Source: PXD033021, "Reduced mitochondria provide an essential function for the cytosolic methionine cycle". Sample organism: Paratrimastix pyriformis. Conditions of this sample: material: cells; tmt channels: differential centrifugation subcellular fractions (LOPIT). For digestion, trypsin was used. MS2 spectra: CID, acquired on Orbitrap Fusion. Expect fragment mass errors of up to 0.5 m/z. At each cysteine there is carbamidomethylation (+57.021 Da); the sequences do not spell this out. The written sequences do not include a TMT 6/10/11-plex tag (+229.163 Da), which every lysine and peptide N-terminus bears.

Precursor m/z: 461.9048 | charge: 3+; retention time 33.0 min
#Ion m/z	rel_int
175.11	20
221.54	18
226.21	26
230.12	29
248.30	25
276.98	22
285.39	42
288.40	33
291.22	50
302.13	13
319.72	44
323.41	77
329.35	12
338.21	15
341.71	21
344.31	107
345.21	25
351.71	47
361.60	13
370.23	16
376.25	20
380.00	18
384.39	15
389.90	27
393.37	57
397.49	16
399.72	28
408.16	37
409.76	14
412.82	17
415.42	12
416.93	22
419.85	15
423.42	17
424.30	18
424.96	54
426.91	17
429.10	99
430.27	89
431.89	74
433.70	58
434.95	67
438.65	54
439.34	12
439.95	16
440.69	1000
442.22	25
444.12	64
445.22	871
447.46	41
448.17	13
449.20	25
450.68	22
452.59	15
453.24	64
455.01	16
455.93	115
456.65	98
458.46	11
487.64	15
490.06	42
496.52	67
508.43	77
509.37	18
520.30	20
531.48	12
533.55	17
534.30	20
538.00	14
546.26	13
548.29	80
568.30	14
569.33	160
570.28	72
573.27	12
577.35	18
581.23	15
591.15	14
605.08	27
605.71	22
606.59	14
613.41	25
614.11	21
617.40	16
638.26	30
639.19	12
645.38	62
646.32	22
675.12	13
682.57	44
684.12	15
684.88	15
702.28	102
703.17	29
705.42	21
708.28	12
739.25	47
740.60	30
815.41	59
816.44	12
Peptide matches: {"NPQLGHDM(+15.99)AR": 0.99}
Mods: oxidation on M8 | Molecular formula: C54[13C]4H95N18[15N]O18S | Mass error: -0.1 ppm | Source protein: Uncharacterized protein (PAPYR_2242, A0ABQ8UPX3) | Residues: 562-571 | Taxon: Paratrimastix pyriformis | Neutral mass: 1382.693 Da | Order taken from the database: P2-Q3, M8-A9
Peaks accounted for:
| m/z | ion |
|---|---|
| 175.11 | y1 |
| 344.31 | b1 |
| 393.37 | y3 |
| 455.93 | precursor-H2O³⁺ |
| 508.43 | y4 |
| 509.37 | y4 isotope |
| 569.33 | b3 |
| 570.28 | b3 isotope |
| 645.38 | y5 |
| 646.32 | y5 isotope |
| 682.57 | b4 |
| 702.28 | y6 |
| 703.17 | y6 isotope |
| 815.41 | y7 |
| 816.44 | y7 isotope |